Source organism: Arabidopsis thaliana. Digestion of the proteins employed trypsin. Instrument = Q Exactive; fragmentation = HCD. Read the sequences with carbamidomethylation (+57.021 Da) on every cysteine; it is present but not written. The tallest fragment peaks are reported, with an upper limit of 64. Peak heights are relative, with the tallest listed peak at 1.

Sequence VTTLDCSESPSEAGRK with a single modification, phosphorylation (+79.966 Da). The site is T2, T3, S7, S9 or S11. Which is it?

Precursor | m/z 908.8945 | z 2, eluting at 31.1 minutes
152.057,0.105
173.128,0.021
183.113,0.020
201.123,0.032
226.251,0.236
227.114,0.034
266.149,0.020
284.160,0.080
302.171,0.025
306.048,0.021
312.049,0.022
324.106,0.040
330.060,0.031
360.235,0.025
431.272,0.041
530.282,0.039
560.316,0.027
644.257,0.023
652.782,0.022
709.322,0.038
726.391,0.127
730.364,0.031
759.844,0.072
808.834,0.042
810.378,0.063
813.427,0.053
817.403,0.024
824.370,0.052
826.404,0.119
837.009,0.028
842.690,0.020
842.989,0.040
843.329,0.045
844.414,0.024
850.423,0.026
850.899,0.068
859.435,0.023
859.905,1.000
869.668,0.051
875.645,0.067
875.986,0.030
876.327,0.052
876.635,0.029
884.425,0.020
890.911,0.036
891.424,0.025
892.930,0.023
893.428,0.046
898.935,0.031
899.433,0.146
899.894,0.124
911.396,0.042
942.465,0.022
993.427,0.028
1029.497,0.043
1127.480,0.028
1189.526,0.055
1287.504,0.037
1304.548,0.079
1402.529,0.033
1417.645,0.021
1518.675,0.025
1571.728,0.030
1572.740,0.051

Localization to S11 is in line with y7 at 824.370 and b9 at 993.427; localization to S9 is not. S11 fits y7 at 824.370, y8 at 911.396 and b9 at 993.427; the alternative, S7, fails to. ion(s): b5 at 530.282, y7 at 824.370 and y8 at 911.396 | fits: S11 | does not fit: T3. S11 bears the modification, and the peptide is VTTLDCSESPS[Phospho]EAGRK.

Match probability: 0.98
Ions assigned: a2 = 173.13, b2-18 = 183.11, b2 = 201.12, b3-18 = 284.16, b3 = 302.17, y3 = 360.24, y4 = 431.27, b5 = 530.28, y5 = 560.32, y11(2+) = 644.26, y12-98(2+) = 652.78, y13-98(2+) = 709.32, y7-98 = 726.39, y14-98(2+) = 759.84, y14(2+) = 808.83, y8-98 = 813.43, y7 = 824.37, prec-98(2+) = 859.91, prec-18(2+) = 899.89, y8 = 911.40, y9-98 = 942.47, b9 = 993.43, y10-98 = 1029.50, y10 = 1127.48, y11-98 = 1189.53, y11 = 1287.50, y12-98 = 1304.55, y12 = 1402.53, y13-98 = 1417.65, y14-98 = 1518.68